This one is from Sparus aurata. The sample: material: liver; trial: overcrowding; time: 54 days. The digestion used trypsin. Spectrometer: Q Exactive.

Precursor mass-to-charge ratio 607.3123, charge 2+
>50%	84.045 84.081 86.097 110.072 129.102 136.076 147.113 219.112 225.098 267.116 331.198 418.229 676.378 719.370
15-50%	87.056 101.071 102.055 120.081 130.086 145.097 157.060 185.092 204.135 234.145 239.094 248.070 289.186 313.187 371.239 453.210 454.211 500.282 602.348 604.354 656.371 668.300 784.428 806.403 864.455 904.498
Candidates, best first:
1. TAQEQGVEVPR, high
Molecular formula: C50H84N16O19
Monoisotopic mass: 1212.6099 Da
Explained intensity: 18%
Marked peaks:
immonium E-H2O: 84.045
immonium Q: 101.071
immonium E: 102.055
a2: 145.097
y3: 371.239
y4: 500.282
y6: 656.371
y7: 784.428